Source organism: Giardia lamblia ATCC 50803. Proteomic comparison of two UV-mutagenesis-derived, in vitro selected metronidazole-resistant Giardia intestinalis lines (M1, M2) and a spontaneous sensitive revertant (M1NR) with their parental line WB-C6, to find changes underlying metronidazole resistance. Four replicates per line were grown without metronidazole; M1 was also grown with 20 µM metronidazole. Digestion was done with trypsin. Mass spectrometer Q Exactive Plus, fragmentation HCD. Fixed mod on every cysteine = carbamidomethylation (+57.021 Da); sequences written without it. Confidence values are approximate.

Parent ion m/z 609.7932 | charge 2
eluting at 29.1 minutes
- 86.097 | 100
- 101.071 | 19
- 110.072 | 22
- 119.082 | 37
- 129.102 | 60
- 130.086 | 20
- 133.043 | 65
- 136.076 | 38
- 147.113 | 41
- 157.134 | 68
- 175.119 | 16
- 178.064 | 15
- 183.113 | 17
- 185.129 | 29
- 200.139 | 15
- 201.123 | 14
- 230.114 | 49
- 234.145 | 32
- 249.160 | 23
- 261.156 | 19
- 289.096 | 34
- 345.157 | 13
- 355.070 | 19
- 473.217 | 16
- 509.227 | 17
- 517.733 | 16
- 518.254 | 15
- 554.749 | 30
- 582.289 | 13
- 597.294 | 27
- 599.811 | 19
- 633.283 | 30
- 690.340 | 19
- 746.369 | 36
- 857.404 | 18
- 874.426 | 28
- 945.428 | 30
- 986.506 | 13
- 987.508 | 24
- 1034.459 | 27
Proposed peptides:
#1 ALCQLDEQNK	very high, 99%
Modified residues: only the fixed ones; Chemical formula: C49H83N15O19S; Calculated mass: 1217.5710 Da; Precursor error: +0.7 ppm; Bond coverage: 7 of 9; Protein match: Uncharacterized protein (GL50803_0015213, A8B746); Protein positions: 341-350
Annotation: 147.113: y1, 261.156: y2, 518.254: y4, 633.283: y5, 746.369: y6, 874.426: y7, 1034.459: y8, 517.733: y8^2+, 185.129: b2, 345.157: b3, 473.217: b4, 129.102: y1-H2O, 130.086: y1-NH3, 857.404: y7-NH3, 157.134: a2, 289.096: internal-CQ, 86.097: imm L/I, 101.071: imm Q, 133.043: imm C(cam)